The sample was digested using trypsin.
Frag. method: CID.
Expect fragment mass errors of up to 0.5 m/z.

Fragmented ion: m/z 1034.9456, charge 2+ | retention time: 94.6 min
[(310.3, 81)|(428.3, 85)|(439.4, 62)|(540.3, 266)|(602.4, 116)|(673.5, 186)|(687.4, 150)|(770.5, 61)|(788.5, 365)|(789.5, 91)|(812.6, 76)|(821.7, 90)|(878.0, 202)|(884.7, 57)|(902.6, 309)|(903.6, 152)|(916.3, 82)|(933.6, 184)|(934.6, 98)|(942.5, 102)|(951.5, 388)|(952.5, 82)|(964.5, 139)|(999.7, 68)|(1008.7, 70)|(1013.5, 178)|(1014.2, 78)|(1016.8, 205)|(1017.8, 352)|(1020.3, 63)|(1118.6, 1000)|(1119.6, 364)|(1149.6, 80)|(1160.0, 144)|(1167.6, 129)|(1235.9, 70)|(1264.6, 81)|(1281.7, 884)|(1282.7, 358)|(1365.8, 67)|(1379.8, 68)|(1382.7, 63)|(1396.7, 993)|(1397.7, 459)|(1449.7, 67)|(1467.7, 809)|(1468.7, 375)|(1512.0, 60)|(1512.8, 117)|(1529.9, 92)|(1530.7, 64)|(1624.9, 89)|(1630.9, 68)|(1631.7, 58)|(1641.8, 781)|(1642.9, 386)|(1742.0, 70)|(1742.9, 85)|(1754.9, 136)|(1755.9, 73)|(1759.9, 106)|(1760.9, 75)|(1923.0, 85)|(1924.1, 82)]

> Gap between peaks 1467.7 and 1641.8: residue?
Observed 174.1, residue mass 174.0, matched to cysteine (C) with propionamide.

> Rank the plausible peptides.
1) GQELC(pam)ADYSENTFTEYK (90%)

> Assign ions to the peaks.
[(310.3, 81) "y2"|(428.3, 85) "b4"|(439.4, 62) "y3"|(540.3, 266) "y4"|(602.4, 116) "b5"|(673.5, 186) "b6"|(687.4, 150) "y5"|(770.5, 61) "unassigned"|(788.5, 365) "y6 or b7"|(789.5, 91) "unassigned"|(812.6, 76) "y13-H2O++"|(821.7, 90) "y13++"|(878.0, 202) "y14++"|(884.7, 57) "unassigned"|(902.6, 309) "y7"|(903.6, 152) "y7 isotope"|(916.3, 82) "unassigned"|(933.6, 184) "b8-H2O or y15-H2O++"|(934.6, 98) "unassigned"|(942.5, 102) "y15++"|(951.5, 388) "b8"|(952.5, 82) "b8 isotope"|(964.5, 139) "unassigned"|(999.7, 68) "unassigned"|(1008.7, 70) "unassigned"|(1013.5, 178) "y8-H2O"|(1014.2, 78) "unassigned"|(1016.8, 205) "unassigned"|(1017.8, 352) "unassigned"|(1020.3, 63) "unassigned"|(1118.6, 1000) "y9"|(1119.6, 364) "y9 isotope"|(1149.6, 80) "b10-H2O"|(1160.0, 144) "unassigned"|(1167.6, 129) "b10"|(1235.9, 70) "unassigned"|(1264.6, 81) "b11-NH3 or y10-NH3"|(1281.7, 884) "y10"|(1282.7, 358) "y10 isotope"|(1365.8, 67) "b12-NH3"|(1379.8, 68) "y11-NH3"|(1382.7, 63) "b12"|(1396.7, 993) "y11"|(1397.7, 459) "y11 isotope"|(1449.7, 67) "y12-H2O"|(1467.7, 809) "y12"|(1468.7, 375) "y12 isotope"|(1512.0, 60) "unassigned"|(1512.8, 117) "b13-NH3"|(1529.9, 92) "b13"|(1530.7, 64) "b13 isotope"|(1624.9, 89) "unassigned"|(1630.9, 68) "b14"|(1631.7, 58) "b14 isotope"|(1641.8, 781) "y13"|(1642.9, 386) "y13 isotope"|(1742.0, 70) "b15-H2O"|(1742.9, 85) "b15-NH3"|(1754.9, 136) "y14"|(1755.9, 73) "y14 isotope"|(1759.9, 106) "b15"|(1760.9, 75) "b15 isotope"|(1923.0, 85) "b16"|(1924.1, 82) "b16 isotope"]

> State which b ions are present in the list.
b4, b5, b6, b8, b10, b12, b13, b14, b15 and b16.

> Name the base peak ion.
The peak at m/z 1118.6 is the ion y9, which here means the last 9 residues (SENTFTEYK), charge 1+.